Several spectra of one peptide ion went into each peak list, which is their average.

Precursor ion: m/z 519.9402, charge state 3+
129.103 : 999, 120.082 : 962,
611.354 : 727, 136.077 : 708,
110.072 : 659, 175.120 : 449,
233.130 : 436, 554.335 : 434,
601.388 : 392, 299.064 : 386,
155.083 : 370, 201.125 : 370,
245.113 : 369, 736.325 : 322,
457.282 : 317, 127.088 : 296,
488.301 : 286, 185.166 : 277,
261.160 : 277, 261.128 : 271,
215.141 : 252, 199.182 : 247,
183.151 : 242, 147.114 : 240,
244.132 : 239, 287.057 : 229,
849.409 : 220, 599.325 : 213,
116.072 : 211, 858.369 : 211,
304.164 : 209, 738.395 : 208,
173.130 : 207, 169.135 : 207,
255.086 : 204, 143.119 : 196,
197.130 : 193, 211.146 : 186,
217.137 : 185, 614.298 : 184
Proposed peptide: RFIALVDEFYER
Certainty: high
Alternative assignments: -
Modifications: none
Theoretical neutral mass: 1556.7987 Da
Share of listed intensity explained: 25%
Backbone bonds with an ion: 6 of 11
Source protein: Cell division protein ZapE (zapE, P64612)
Residues: 316-327
Taxon: Escherichia coli
Residues whose order the peaks leave open: R1-A4, D7-E8, F9-Y10
Fragment ions:
| m/z | ion |
|---|---|
| 120.08 | Imm-F |
| 136.08 | Imm-Y |
| 175.12 | y1 |
| 304.16 | y2 |
| 488.30 | b4 |
| 601.39 | b5 |
| 614.30 | y4 |
| 858.37 | y6 |

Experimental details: The biological source of the sample is Escherichia coli. Method used for fragmentation: HCD.